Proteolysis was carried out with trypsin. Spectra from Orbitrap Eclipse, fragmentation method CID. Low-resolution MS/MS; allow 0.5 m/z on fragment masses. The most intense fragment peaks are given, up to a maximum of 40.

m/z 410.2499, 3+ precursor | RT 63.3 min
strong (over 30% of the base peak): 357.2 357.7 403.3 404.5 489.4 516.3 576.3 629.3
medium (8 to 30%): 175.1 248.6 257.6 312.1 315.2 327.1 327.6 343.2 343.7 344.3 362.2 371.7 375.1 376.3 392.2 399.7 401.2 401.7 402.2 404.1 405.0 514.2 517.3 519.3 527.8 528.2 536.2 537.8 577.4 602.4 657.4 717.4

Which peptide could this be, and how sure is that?
(tmtpro)-TLGHLLDR
ID confidence: near certain

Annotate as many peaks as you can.
175.1: y1
327.1: y5^2
357.2: b4^2
403.3: y3
404.5: precursor-18^3
516.3: y4
517.3: y4 13C
519.3: b2
527.8: b7^2
576.3: b3
577.4: b3 13C

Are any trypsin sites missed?
There are none.

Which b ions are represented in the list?
b2, b3, b4 and b7.